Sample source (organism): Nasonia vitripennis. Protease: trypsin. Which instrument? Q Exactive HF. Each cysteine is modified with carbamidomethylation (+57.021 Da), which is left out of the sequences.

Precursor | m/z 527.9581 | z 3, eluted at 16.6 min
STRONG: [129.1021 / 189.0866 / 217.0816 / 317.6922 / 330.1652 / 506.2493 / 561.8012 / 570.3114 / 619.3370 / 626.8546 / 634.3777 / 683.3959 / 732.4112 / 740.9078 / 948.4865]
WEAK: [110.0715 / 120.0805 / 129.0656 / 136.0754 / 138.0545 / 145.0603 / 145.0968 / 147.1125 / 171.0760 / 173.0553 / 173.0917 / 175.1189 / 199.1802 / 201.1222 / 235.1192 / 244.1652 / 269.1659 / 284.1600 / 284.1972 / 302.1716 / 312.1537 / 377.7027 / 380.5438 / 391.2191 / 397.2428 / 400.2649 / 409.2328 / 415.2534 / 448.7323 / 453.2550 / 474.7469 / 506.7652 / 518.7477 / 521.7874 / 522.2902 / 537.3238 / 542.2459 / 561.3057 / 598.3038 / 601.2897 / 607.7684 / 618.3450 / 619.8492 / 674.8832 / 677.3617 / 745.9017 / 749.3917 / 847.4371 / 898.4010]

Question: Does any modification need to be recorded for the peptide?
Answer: No.

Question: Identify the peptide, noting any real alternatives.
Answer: TDLLPHRDPHRPK [99%]

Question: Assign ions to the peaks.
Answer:
- 110.0715: imm H
- 129.1021: y1-H2O
- 147.1125: y1
- 189.0866: a2
- 217.0816: b2
- 235.1192: internal-PH
- 244.1652: y2
- 269.1659: y4^2+
- 302.1716: a3
- 312.1537: b3-H2O
- 317.6922: y5^2+
- 330.1652: b3
- 391.2191: internal-PHR
- 400.2649: y3
- 453.2550: y7^2+
- 474.7469: b8^2+
- 506.2493: internal-PHRD
- 521.7874: y8^2+
- 522.2902: y8^2+ M+1
- 537.3238: y4
- 561.3057: y9-H2O^2+
- 561.8012: y9-NH3^2+
- 570.3114: y9^2+
- 618.3450: y10-NH3^2+
- 626.8546: y10^2+
- 634.3777: y5
- 674.8832: y11-NH3^2+
- 677.3617: b6
- 683.3959: y11^2+
- 740.9078: y12^2+
- 948.4865: b8